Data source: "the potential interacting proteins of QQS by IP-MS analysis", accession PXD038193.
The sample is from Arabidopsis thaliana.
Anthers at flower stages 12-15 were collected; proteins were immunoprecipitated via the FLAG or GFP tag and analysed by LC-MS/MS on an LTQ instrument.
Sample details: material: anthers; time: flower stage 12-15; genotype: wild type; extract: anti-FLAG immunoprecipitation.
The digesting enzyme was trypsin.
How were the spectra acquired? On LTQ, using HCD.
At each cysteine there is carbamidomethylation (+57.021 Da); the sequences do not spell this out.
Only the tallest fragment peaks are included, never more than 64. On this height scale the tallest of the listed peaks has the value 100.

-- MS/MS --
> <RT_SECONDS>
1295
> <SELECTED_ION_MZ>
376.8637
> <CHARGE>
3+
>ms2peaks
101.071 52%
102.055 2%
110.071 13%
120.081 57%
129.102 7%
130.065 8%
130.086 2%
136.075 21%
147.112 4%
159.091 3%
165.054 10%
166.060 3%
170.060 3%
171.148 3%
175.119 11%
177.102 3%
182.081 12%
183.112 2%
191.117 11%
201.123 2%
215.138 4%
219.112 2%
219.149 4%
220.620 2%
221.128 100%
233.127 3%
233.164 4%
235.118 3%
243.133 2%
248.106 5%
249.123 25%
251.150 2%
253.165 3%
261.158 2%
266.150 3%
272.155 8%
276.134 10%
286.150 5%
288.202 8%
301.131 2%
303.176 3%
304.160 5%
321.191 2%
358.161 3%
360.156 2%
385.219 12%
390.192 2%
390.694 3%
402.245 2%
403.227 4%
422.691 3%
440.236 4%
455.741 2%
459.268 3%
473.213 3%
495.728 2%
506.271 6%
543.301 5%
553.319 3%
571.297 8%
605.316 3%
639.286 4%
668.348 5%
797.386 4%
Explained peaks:
175.119  y1 +R
303.176  y2 +Q
440.236  y3 +H
220.620  y3 2+
553.319  y4 +I
668.348  y5 +D
797.386  y6 +E
455.741  y7 2+ +L
304.160  y7 3+
219.112  b2 +AF
286.150  y2-NH3
390.192  y6-H2O 2+
191.117  a2
358.161  LED internal
101.071  immonium Q
102.055  immonium E
110.071  immonium H
120.081  immonium F
Candidate: AFLEDIHQR [0.95]
PTMs: none; Elemental formula: C50H77N15O15; Intensity explained: 36%; Bonds covered: 7 of 8; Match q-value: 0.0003; Protein's organism: Arabidopsis thaliana; Termini: one end was not made by the enzyme; Order not fixed by the main ion series: A1-F2